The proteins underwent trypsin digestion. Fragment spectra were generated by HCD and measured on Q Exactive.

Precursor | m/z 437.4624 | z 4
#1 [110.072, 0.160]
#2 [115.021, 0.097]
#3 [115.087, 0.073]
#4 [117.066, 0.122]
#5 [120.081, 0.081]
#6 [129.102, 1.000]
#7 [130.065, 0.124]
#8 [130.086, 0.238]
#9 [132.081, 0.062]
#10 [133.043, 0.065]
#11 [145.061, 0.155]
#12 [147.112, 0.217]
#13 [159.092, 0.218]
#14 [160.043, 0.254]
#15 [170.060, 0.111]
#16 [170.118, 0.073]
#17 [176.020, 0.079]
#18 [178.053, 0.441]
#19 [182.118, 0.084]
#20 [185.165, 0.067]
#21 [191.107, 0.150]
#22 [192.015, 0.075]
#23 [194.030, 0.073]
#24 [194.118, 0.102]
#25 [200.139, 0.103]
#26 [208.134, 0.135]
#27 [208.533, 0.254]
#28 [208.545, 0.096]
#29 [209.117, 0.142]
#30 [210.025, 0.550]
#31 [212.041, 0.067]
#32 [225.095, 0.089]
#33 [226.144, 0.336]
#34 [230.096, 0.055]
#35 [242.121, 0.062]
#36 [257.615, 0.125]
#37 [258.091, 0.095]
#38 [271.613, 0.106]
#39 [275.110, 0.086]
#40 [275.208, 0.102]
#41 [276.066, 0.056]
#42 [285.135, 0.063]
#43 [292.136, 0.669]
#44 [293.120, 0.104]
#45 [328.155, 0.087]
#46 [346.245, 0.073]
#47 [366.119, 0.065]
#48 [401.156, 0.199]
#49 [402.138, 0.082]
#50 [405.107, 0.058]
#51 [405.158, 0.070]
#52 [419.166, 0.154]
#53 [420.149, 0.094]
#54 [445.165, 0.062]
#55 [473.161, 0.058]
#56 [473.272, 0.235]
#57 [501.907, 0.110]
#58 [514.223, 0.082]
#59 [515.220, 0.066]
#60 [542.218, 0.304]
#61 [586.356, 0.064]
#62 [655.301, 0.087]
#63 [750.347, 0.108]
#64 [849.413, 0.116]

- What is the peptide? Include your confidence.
  SGVPC[+57.0215]FHIVC[+57.0215]DEAKK
Match probability: 99%
Could also be: -

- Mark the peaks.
  110.072 = imm. H, 117.066 = a2, 120.081 = imm. F, 129.102 = y1-H2O, 130.086 = y1-NH3, 133.043 = imm. C(cam), 145.061 = b2, 147.112 = y1, 275.208 = y2, 346.245 = y3, 501.907 = y12(3+), 750.347 = y6, 849.413 = y7

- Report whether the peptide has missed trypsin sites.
  1 missed, following K14.